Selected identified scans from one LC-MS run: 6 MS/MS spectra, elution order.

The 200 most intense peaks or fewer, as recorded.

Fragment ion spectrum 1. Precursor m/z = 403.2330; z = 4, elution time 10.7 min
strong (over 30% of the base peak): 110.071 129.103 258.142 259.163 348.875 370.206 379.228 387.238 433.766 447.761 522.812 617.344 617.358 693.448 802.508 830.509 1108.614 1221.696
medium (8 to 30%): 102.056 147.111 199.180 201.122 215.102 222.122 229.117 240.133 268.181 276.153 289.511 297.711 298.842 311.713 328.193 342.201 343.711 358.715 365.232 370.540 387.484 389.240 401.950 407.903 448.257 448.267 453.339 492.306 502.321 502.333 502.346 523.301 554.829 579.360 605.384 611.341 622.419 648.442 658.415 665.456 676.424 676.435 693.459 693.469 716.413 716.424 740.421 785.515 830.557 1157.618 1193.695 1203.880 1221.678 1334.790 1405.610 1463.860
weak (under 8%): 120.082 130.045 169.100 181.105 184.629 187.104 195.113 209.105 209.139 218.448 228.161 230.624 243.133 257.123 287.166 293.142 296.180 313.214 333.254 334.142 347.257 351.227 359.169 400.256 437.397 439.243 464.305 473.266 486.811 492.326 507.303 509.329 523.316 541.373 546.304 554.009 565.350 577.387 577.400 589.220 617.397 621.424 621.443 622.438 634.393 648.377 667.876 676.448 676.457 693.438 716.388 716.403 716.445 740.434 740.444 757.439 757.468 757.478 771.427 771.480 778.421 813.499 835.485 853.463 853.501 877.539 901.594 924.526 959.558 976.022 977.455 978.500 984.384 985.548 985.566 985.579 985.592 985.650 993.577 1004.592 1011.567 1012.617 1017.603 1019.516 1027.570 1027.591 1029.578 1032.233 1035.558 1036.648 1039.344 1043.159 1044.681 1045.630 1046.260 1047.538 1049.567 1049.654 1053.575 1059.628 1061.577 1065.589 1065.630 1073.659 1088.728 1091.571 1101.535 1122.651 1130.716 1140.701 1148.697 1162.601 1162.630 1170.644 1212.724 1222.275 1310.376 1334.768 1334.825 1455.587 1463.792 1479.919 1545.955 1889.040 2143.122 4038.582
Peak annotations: 147.111 = y1 +K, 276.153 = y2 +E, 389.240 = y3 +I, 502.321 = y4 +L, 617.344 = y5 +D, 716.424 = y6 +V, 358.715 = y6^2, 853.463 = y7 +H, 924.526 = y8 +A, 313.214 = b2 +RR, 230.624 = b3^2 +M[Oxidation], 287.166 = b4^2 +L, 343.711 = b5^2 +L, 757.439 = b6 +A, 379.228 = b6^2, 447.761 = b7^2 +H, 298.842 = b7^3, 993.577 = b8 +V, 1108.614 = b9 +D, 370.206 = b9^3, 1221.696 = b10 +L, 611.341 = b10^2, 407.903 = b10^3, 1334.768 = b11 +I, 1463.792 = b12 +E, 129.103 = y1-18, 258.142 = y2-18, 296.180 = b2-17, 509.329 = b4-64, 622.419 = b5-64, 693.448 = b6-64, 740.421 = b6-17, 830.509 = b7-64, 439.243 = b7-17^2, 1091.571 = b9-17, 1193.695 = a10, 387.238 = p-64^4, 342.201 = DLI internal, 102.056 = Imm-E, 110.071 = Imm-H, 370.540 = b9^3 13C, 448.267 = b7^2 13C
Peptide call: RRM[Oxidation]LLAHVDLIEK, 99%
Calculated mass: 1608.9134 Da
Intensity explained: 49%
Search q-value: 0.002
From protein: DNA-directed RNA polymerases I, II, and III subunit RPABC5 (POLR2L, P62875)
Order taken from the database: none

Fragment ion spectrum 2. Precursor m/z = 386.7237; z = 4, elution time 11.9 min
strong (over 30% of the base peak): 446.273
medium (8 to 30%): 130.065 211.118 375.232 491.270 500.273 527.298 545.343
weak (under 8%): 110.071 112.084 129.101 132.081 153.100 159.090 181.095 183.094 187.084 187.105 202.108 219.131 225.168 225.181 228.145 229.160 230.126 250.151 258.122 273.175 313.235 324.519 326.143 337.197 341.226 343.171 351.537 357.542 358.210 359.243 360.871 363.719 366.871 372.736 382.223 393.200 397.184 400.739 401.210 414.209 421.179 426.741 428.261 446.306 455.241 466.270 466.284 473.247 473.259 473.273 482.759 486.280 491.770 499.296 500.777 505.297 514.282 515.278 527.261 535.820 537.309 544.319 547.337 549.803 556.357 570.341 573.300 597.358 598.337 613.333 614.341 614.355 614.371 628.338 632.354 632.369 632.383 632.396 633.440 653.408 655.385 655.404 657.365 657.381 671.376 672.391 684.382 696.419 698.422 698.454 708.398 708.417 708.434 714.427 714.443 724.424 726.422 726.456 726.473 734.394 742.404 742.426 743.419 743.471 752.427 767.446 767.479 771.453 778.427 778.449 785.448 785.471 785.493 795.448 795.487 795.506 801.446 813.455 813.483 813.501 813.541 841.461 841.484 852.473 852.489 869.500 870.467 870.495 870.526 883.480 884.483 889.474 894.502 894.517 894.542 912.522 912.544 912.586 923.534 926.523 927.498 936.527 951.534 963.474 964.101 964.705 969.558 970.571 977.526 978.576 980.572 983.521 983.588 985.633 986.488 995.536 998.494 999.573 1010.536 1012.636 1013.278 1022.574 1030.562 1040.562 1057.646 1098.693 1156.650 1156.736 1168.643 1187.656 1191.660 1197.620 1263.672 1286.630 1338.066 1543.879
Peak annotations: 219.131 = y2 +LS, 375.232 = y3 +R, 446.273 = y4 +A, 545.343 = y5 +V, 273.175 = y5^2, 632.369 = y6 +S, 889.474 = y8 +AW, 343.171 = b3 +GER, 414.209 = b4 +A, 527.298 = b5 +L, 655.385 = b6 +K, 726.422 = b7 +A, 363.719 = b7^2, 912.522 = b8 +W, 500.273 = b9^2 +S, 549.803 = b10^2 +V, 366.871 = b10^3, 358.210 = y3-17, 428.261 = y4-18, 614.355 = y6-18, 401.210 = y7-17^2, 999.573 = y9-18, 326.143 = b3-17, 397.184 = b4-17, 708.417 = b7-18, 894.502 = b8-18, 491.270 = b9-18^2, 499.296 = a5, 382.223 = p-18^4, 228.145 = RA internal, 230.126 = AW-28 internal, 258.122 = AW internal, 341.226 = RAL internal, 473.247 = KAWS internal, 159.090 = Imm-W, 491.770 = b9-18^2 13C, 500.777 = b9^2 13C
Peptide call: GERALKAWSVARLS, 99%
Calculated mass: 1542.8631 Da
Intensity explained: 58%
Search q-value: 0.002
From protein: Albumin (ALB, P02769)
Order taken from the database: G1-R3, L13-S14

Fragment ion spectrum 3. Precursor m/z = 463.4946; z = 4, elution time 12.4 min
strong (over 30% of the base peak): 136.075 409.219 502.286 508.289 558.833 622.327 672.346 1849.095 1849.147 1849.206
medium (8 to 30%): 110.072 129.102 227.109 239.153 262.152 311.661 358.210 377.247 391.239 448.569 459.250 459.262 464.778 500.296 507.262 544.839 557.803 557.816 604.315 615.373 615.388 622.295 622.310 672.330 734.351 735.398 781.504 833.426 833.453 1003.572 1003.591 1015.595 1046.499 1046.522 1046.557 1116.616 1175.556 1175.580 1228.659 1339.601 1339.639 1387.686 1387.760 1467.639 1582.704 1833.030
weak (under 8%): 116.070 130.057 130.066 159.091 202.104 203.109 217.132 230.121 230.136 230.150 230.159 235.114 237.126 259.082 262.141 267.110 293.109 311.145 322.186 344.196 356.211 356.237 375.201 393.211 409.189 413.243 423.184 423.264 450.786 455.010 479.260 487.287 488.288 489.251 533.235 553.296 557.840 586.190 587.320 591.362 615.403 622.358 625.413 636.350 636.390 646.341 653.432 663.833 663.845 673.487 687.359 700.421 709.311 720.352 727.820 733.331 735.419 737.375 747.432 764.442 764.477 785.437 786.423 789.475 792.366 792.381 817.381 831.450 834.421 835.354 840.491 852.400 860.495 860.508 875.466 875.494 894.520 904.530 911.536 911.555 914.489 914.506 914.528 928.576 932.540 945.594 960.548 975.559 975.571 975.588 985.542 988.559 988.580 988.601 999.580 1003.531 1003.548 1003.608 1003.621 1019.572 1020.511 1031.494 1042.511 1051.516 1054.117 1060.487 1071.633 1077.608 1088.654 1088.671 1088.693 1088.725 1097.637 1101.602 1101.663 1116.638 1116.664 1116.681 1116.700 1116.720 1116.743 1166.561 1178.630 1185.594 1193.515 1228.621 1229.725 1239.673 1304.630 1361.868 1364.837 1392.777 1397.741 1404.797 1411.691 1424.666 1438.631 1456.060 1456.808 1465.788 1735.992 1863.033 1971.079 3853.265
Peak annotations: 322.186 = y2 +RF, 409.219 = y3 +S, 508.289 = y4 +V, 720.352 = y12^2, 653.432 = b5, 391.239 = b6^2 +Q, 999.580 = b8 +FA, 500.296 = b8^2, 557.803 = b9^2 +D, 1228.659 = b10 +N, 672.346 = b11^2 +D, 448.569 = b11^3, 835.354 = y7-17, 636.390 = b5-17, 764.442 = b6-17, 911.536 = b7-17, 663.833 = b11-17^2
Peptide call: RRVLQQFADNDVSRF, 99%
Calculated mass: 1849.9547 Da
Intensity explained: 18%
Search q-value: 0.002
From protein: Peroxisomal multifunctional enzyme type 2 (HSD17B4, P51659)
Order taken from the database: R1-V3, L4-Q5, F7-A8, R14-F15

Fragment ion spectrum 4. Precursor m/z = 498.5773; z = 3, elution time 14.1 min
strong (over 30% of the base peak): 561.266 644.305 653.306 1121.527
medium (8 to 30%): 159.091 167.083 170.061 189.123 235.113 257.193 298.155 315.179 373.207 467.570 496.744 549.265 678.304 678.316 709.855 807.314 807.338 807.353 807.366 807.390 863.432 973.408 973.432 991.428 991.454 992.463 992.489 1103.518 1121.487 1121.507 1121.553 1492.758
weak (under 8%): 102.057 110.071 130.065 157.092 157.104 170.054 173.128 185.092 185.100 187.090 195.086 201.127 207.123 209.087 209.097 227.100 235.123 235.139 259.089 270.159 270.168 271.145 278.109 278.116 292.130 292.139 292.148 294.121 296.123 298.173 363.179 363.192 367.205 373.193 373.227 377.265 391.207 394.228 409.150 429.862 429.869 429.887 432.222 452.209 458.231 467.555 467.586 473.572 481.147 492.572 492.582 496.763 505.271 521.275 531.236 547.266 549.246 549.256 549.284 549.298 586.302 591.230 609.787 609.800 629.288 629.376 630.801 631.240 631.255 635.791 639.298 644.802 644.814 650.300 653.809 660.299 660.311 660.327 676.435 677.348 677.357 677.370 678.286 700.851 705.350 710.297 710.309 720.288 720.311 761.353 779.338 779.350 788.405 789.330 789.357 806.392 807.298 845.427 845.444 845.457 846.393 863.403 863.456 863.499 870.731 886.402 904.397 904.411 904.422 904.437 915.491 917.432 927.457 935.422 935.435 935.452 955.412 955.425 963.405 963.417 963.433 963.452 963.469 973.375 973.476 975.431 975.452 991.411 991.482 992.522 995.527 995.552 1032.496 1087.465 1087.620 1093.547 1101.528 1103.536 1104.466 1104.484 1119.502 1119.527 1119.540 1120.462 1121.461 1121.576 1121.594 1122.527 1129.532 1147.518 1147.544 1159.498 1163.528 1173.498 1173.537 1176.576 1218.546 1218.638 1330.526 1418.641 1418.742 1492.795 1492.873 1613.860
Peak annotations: 189.123 = y2 +LG, 373.207 = y4 +PS, 315.179 = b2 +WK, 549.298 = b4 +PH, 677.348 = b6 +GA, 863.432 = b7 +W, 432.222 = b7^2, 992.463 = b8 +E, 496.744 = b8^2, 1121.507 = b9 +E, 561.266 = b9^2, 1218.546 = b10 +P, 609.800 = b10^2, 653.306 = b11^2 +S, 709.855 = b12^2 +L, 298.155 = b2-17, 394.228 = b3-18, 660.327 = b6-17, 845.427 = b7-18, 846.393 = b7-17, 975.431 = b8-17, 1103.518 = b9-18, 1104.484 = b9-17, 644.305 = b11-18^2, 700.851 = b12-18^2, 492.582 = p-18^3, 167.083 = PS-18 internal, 185.092 = PS internal, 195.086 = HG internal, 292.139 = PHG internal, 363.179 = PHGA internal, 549.256 = PHGAW internal, 678.304 = PHGAWE internal, 110.071 = Imm-H, 159.091 = Imm-W, 644.802 = b11-18^2 13C, 653.809 = b11^2 13C
Peptide call: WKPHGAWEEPSLG, 99%
Calculated mass: 1492.7099 Da
Intensity explained: 40%
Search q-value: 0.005
From protein: B-cell receptor CD22 (CD22, P20273)
Order taken from the database: W1-K2, P3-H4, G5-A6

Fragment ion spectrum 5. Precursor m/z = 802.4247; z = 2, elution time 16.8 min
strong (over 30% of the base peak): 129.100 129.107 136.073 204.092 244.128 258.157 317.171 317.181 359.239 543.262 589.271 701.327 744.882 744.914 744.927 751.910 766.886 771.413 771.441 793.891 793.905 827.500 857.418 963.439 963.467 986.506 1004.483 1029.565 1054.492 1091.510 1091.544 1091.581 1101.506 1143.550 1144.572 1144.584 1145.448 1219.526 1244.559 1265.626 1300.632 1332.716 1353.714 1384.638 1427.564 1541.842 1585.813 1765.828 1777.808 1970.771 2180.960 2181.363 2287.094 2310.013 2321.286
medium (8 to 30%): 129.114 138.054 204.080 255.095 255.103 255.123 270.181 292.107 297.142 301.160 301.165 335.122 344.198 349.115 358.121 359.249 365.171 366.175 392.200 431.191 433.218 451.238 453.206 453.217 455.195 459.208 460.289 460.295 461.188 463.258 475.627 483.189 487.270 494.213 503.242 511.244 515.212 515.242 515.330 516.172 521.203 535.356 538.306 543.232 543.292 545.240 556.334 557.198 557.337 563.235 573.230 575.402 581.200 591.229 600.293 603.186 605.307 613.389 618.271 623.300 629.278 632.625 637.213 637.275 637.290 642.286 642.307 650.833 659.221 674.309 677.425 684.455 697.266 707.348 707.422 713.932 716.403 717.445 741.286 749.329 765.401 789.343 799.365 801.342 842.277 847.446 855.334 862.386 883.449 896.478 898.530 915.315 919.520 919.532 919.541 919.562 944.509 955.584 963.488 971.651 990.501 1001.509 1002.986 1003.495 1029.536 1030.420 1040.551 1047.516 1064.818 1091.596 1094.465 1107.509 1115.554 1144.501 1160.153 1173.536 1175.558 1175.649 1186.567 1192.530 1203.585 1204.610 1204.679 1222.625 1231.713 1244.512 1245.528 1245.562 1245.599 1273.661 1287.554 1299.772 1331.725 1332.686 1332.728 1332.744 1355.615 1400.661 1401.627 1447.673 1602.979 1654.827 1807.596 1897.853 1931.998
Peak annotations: 460.289 = y4, 963.467 = y8, 1091.544 = y10 +GA, 1204.610 = y11 +L, 1332.716 = y12 +K, 744.914 = y13^2 +R, 1029.536 = b9, 1144.572 = b10 +D, 1300.632 = b11 +R, 650.833 = b11^2, 793.905 = p-17^2, 129.114 = Imm-R
Peptide call: DRKLGAWVCDRLAT, 90%
Calculated mass: 1602.8300 Da
Intensity explained: 10%
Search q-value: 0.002
From protein: Low affinity immunoglobulin epsilon Fc receptor (FCER2, P06734)
Order taken from the database: G5-A6, W7-C9, L12-T14

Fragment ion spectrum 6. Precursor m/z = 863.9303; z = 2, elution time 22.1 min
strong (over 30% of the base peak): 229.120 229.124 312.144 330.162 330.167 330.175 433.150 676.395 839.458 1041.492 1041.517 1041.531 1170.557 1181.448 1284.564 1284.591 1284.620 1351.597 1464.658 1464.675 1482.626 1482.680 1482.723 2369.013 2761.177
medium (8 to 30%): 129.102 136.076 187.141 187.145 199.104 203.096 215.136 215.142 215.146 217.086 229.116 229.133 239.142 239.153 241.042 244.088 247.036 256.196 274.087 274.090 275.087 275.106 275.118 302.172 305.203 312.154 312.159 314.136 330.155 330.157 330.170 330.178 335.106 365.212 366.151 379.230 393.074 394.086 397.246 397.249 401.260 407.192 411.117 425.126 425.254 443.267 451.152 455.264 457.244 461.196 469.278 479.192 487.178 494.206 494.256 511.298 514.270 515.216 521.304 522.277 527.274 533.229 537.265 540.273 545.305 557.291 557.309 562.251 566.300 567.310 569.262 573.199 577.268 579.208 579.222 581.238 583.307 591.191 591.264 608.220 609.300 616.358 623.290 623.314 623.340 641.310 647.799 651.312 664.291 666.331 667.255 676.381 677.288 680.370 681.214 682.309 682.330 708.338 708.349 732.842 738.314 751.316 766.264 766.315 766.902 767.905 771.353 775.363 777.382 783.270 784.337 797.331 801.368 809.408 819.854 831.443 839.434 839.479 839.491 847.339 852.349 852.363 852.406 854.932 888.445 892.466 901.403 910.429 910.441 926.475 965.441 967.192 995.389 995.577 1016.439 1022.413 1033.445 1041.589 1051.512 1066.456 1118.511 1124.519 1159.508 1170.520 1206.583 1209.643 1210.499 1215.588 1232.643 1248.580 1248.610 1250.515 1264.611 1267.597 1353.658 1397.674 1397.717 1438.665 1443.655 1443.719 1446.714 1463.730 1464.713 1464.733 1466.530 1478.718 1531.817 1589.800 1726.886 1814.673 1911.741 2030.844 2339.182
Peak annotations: 676.395 = y6, 839.458 = y7 +Y, 926.475 = y8 +S, 1041.517 = y9 +D, 1170.557 = y10 +E, 1284.591 = y11 +N, 1397.674 = y12 +L, 229.120 = b2 +LD, 330.167 = b3 +T, 557.291 = b5 +LN, 801.368 = b7 +ED, 647.799 = b11^2, 1482.680 = b13 +ST, 577.268 = y10-17^2, 1267.597 = y11-17, 312.154 = b3-18, 540.273 = b5-17, 784.337 = b7-17, 1033.445 = b9-18, 682.309 = b12-18^2, 1464.658 = b13-18, 732.842 = b13-18^2, 302.172 = a3, 854.932 = p-18^2, 407.192 = YKD internal, 136.076 = Imm-Y
Peptide call: LDTLNEDSYKDSTLI, 99%
Calculated mass: 1725.8309 Da
Intensity explained: 21%
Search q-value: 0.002
Order taken from the database: L1-D2, K10-D11, S12-T13

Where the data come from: The sample material stems from Homo sapiens. Conditions of this sample: run type: fraction series; strain: IHW09004; material: HLA-homozygous B lymphoblastoid cells; medium: RPMI with 15% fetal bovine serum and sodium pyruvate; extract: HLA-DQ-bound peptides (SPVL3 antibody affinity eluate); fraction: RP-HPLC fraction 21. Keep in mind that nobody digested this sample with a protease before measuring it. Instrument: TripleTOF 5600.